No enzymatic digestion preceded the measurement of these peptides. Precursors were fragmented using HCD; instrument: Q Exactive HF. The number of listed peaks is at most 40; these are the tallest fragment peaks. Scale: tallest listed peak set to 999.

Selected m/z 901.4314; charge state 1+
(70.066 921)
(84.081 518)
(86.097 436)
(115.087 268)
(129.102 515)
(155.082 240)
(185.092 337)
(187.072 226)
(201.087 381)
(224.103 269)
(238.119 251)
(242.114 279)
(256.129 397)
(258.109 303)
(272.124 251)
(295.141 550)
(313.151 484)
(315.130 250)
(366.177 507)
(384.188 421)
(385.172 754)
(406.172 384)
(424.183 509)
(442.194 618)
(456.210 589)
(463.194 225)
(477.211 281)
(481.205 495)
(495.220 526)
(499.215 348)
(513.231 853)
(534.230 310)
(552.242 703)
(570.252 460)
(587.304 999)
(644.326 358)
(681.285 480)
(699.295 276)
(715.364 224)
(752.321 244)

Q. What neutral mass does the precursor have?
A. That works out to 900.424 Da: (m/z − 1.00728) × 1.

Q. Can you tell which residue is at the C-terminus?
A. Leucine or isoleucine (L/I)

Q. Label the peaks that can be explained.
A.
| m/z | ion |
|---|---|
| 70.066 | imm(P) |
| 86.097 | imm(L/I) |
| 187.072 | b2 |
| 224.103 | GPS-H2O internal |
| 238.119 | PSA-H2O internal |
| 242.114 | GPS internal |
| 256.129 | PSA internal |
| 258.109 | b3 |
| 272.124 | AEA internal |
| 313.151 | AGPS internal |
| 315.130 | b4 |
| 385.172 | PSAE internal |
| 456.210 | PSAEA internal |
| 481.205 | b6-H2O |
| 499.215 | b6 |
| 552.242 | b7-H2O |
| 570.252 | b7 |
| 587.304 | y6 |
| 644.326 | y7 |
| 681.285 | b8-H2O |
| 699.295 | b8 |
| 715.364 | y8 |
| 752.321 | b9-H2O |

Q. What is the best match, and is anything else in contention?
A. GEAGPSAEAL
Match probability: 0.99
Runners-up: -

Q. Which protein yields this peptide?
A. Nucleus accumbens-associated protein 1 (NACC1, Q96RE7), residues 517 to 526.